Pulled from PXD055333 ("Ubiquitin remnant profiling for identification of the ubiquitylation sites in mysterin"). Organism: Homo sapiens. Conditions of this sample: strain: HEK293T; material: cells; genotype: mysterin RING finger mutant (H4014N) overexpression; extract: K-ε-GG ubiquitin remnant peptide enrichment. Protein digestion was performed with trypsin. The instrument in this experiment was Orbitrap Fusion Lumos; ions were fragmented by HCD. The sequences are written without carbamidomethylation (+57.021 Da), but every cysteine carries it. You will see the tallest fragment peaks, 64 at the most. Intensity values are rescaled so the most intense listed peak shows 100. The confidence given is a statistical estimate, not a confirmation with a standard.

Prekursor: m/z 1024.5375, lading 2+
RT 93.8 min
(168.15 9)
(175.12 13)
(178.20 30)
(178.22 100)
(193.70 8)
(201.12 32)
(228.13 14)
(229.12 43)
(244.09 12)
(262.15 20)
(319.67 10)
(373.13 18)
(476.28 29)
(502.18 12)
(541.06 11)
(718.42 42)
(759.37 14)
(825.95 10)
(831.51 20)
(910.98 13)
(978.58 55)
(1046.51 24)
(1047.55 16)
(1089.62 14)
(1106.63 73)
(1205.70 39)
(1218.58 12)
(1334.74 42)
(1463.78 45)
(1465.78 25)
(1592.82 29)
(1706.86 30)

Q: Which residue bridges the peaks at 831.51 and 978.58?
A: The peaks are 147.07 apart, matching phenylalanine (F) with residue mass 147.07.

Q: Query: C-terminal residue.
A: It is arginine (R).

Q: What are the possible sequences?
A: DIINEEEVQFLK(+114.04)TLSR
Confidence in the match: 0.99

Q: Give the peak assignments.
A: y1 175.12; y2 262.15; y4 476.28; y5 718.42; y6 831.51; y7 978.58; y8 1106.63; y9 1205.70; y10 1334.74; y11 1463.78; y12 1592.82; y13 1706.86; b2 229.12; y8-NH3 1089.62; a2 201.12; internal-IN 228.13; internal-NE 244.09; internal-NEE 373.13; internal-NEEE 502.18

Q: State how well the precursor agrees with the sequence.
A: m/z (calc) = 1024.5366; error = +0.9 ppm.

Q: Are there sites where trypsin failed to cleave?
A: It has none.